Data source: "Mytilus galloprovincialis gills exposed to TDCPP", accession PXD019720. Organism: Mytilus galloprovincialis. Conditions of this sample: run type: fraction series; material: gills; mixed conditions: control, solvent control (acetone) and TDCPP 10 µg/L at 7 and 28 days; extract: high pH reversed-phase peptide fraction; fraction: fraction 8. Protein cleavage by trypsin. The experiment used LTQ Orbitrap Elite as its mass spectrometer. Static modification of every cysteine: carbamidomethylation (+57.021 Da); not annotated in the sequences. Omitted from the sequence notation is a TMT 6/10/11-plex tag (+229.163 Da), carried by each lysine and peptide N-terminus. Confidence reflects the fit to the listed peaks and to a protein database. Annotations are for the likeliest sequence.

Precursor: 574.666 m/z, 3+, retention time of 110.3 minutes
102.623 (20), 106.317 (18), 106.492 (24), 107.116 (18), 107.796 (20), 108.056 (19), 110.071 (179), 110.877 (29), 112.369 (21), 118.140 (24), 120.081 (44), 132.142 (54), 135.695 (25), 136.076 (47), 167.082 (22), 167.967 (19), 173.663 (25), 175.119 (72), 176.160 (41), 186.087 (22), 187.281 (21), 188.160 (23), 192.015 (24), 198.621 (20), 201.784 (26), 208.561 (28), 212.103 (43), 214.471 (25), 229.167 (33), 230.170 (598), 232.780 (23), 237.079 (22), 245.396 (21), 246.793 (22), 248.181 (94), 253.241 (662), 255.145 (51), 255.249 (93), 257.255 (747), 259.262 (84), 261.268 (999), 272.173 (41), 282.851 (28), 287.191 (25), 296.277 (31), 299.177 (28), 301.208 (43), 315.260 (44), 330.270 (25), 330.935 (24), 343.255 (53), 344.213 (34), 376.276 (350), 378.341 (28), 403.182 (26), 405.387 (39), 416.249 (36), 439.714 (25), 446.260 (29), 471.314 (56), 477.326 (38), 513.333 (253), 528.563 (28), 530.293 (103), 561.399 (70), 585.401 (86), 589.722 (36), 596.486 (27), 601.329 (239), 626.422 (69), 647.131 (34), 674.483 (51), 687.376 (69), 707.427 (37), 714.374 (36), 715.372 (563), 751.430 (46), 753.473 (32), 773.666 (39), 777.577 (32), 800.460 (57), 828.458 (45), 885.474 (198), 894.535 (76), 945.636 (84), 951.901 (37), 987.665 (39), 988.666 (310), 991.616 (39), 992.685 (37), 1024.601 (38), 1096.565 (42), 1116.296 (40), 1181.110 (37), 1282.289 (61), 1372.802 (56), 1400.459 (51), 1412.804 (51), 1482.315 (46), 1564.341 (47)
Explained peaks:
- y(1) +K, 376.28
- y(2) +H, 513.33
- y(3) +L, 626.42
- y(6) +GPN, 894.54
- b(1) +W, 416.25
- b(2) +N, 530.29
- b(3) +A, 601.33
- b(4) +N, 715.37
- b(5) +I, 828.46
- b(6) +G, 885.47
- b(8) +PN, 1096.57
- a(4), 687.38
- a(5), 800.46
- imm. H, 110.07
- tag ion, 230.17
Shortlist:
  WNANIGPNLHK [confident]
PTMs: only the fixed ones; Explained intensity: 33%; Bond coverage: 9 of 10; Protein: tRNA (Cytosine34-C5)-methyltransferase (MGAL_10B030789, A0A8B6GT13); Protein positions: 89-99; Neutral mass: 1720.976 Da